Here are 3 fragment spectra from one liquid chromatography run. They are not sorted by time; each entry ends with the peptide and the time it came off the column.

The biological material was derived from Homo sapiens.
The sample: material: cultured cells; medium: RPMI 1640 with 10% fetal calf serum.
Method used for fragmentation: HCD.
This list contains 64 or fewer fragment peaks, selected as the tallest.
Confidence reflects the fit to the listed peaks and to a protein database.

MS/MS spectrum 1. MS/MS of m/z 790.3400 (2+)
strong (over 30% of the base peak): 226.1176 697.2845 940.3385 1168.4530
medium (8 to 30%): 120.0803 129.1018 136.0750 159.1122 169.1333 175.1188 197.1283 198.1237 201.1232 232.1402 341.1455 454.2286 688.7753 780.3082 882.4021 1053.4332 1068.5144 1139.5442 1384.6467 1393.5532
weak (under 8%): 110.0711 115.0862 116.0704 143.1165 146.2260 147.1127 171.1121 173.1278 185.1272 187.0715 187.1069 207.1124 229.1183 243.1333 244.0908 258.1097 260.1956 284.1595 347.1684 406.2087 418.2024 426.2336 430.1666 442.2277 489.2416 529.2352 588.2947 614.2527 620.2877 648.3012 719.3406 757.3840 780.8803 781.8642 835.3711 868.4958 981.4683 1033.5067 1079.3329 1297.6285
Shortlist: {"SVPQDIC[+57.0215]C[+57.0215]MAADGR": "99%"}
Peak assignments: y12++ (697.2845), y10+ (1168.4530), y8+ (940.3385), int(PQ) (226.1176), y2+ (232.1402), int(PQD) (341.1455), int(VP-CO) (169.1333), int(DI-CO) (201.1232), y1+ (175.1188), y7+ (780.3082), y9+ (1053.4332), a2+ (159.1122), y12-NH3++ (688.7753), y12+ (1393.5532), int(PQ-CO) (198.1237), int(PQDI) (454.2286), int(VP) (197.1283), b3+ (284.1595), y5+ (489.2416), int(DI) (229.1183), y6+ (620.2877), y3+ (347.1684), b2+ (187.1069), int(QD) (244.0908), int(AD) (187.0715), y4+ (418.2024), int(AAD) (258.1097)
tR = 71.3 min

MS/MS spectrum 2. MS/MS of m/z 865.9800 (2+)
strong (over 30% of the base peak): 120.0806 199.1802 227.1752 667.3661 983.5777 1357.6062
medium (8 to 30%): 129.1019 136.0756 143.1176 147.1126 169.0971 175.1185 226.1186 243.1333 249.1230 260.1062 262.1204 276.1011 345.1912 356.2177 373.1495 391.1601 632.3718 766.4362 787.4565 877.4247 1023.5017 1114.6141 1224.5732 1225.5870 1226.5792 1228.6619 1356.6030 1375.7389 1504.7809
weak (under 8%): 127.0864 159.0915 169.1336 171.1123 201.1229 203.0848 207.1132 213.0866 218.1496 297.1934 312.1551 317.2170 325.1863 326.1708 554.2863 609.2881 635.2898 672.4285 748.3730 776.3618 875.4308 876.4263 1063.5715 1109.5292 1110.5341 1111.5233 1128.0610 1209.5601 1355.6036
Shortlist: {"LIEFNMPVDLELVAK": "90%"}
Peak assignments: y9+ (983.5777), a2+ (199.1802), b2+ (227.1752), immonium F (120.0806), int(PVDLEL) (667.3661), b3+ (356.2177), y10+ (1114.6141), int(VA-CO) (143.1176), y11+ (1228.6619), int(EFN-H2O) (373.1495), int(EFN) (391.1601), y12+ (1375.7389), y1-H2O+ (129.1019), y1+ (147.1126), y13+ (1504.7809), y7+ (787.4565), int(FN) (262.1204), int(IE) (243.1333), y2+ (218.1496), y6+ (672.4285), y2-NH3+ (201.1229), int(VA) (171.1123), y3+ (317.2170), b6+ (748.3730), int(PVD) (312.1551)
tR = 192.1 min

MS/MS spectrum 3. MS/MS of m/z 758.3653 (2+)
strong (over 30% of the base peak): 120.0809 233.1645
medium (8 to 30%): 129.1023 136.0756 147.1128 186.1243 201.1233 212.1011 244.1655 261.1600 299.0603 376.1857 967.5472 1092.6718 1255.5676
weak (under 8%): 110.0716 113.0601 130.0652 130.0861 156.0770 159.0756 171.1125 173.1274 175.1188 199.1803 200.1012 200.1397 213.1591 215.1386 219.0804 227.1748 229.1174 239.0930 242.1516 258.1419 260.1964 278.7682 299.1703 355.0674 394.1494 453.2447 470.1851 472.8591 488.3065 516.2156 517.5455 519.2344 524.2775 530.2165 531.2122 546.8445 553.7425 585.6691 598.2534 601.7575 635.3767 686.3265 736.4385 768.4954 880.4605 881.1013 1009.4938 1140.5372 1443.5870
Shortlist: {"FIDMENMFDLLK": "99%"}
Peak assignments: immonium F (120.0809), a2+ (233.1645), y10+ (1255.5676), y1-H2O+ (129.1023), b3+ (376.1857), y1+ (147.1128), b2+ (261.1600), int(ID-CO) (201.1233), int(LL-CO) (199.1803), y8+ (1009.4938), y9+ (1140.5372), y4+ (488.3065), y5+ (635.3767), y7+ (880.4605), int(LL) (227.1748), y2+ (260.1964), y1-NH3+ (130.0861), int(ID) (229.1174)
tR = 216.1 min